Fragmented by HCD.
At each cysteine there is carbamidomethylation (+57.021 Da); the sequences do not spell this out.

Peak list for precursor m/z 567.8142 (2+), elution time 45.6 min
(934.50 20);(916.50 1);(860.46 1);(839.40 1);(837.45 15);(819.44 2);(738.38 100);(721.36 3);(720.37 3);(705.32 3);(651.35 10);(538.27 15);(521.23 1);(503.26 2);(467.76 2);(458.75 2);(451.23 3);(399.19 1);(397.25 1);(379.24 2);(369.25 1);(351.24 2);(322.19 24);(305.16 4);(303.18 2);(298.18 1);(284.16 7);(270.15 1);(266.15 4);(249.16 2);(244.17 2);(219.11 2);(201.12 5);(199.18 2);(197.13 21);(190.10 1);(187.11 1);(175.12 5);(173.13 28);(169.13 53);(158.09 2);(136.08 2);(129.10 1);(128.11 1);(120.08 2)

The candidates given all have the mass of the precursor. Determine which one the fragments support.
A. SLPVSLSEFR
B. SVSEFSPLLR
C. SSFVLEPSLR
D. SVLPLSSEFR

Best fit: A

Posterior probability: 0.99
Peak labels:
175.12	y1 +R
322.19	y2 +F
451.23	y3 +E
538.27	y4 +S
651.35	y5 +L
738.38	y6 +S
837.45	y7 +V
934.50	y8 +P
467.76	y8++
201.12	b2 +SL
298.18	b3 +P
397.25	b4 +V
158.09	y1-NH3
305.16	y2-NH3
521.23	y4-NH3
720.37	y6-H2O
721.36	y6-NH3
819.44	y7-H2O
916.50	y8-H2O
458.75	y8-H2O++
379.24	b4-H2O
173.13	a2
369.25	a4
169.13	int(PV-CO)
187.11	int(VS)
197.13	int(PV)
266.15	int(PVS-H2O)
284.16	int(PVS)
120.08	Imm-F